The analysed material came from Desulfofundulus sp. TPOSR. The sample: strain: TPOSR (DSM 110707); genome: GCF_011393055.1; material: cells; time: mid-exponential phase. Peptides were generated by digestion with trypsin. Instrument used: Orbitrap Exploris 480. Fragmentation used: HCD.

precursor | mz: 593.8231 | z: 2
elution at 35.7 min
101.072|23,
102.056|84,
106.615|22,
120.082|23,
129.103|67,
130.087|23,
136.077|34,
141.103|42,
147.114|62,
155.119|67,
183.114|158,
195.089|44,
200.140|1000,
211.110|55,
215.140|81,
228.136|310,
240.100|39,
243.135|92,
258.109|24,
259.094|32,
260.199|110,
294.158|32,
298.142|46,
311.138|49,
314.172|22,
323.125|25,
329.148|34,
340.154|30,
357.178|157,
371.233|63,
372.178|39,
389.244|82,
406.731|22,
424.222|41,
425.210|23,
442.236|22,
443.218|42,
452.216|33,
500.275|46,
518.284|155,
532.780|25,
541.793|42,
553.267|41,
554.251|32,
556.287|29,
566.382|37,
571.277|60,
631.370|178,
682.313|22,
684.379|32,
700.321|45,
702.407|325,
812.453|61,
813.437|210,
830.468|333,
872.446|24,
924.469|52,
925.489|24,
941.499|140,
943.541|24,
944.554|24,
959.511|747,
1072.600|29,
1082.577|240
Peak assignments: Q immonium 101.07; E immonium 102.06; y1-H2O 129.10; y1-NH3 130.09; y1 147.11; a2 200.14; b2-NH3 211.11; internal LE-CO 215.14; b2 228.14; internal EQ-H2O 240.10; internal LE 243.14; internal EQ 258.11; internal EE 259.09; y2 260.20; internal EQA-H2O 311.14; internal ALE 314.17; internal EQA 329.15; b3-NH3 340.15; b3 357.18; y3-H2O 371.23; internal LEE 372.18; y3 389.24; y7-H2O(2+) 406.73; internal ALEE 443.22; y4-H2O 500.28; y4 518.28; y5 631.37; y6 702.41; y7-H2O 812.45; y7-NH3 813.44; y7 830.47; y8-H2O 941.50; y8 959.51; y9 1072.60
Assignment: NLEQALEELK [0.99]
Chemical formula: C51H87N13O19
Monoisotopic mass: 1185.6241 Da
Precursor error: +6.3 ppm
Share of listed intensity explained: 78%
Bonds covered: 9 of 9
Neutral mass: 1185.632 Da
Termini: one end was not made by the enzyme